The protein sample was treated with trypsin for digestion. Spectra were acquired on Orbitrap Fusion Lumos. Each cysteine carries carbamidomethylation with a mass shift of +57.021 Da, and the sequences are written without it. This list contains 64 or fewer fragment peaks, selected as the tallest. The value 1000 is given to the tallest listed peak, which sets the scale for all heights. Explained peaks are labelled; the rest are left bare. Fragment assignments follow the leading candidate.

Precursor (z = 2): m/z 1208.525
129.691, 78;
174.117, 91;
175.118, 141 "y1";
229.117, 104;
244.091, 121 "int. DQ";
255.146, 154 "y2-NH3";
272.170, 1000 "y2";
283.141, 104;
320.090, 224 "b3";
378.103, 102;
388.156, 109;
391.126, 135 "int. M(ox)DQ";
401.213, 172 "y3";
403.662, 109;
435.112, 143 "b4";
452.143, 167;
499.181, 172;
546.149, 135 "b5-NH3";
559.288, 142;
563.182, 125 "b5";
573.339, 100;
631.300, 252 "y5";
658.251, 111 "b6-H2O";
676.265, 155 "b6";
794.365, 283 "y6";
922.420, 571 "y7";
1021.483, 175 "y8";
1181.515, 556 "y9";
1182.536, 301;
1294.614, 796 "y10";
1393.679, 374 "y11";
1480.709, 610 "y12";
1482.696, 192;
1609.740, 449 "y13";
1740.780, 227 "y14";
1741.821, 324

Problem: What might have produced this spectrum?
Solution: GDM(ox)DQIMESVLCVQYTEEPR
P(correct): 99%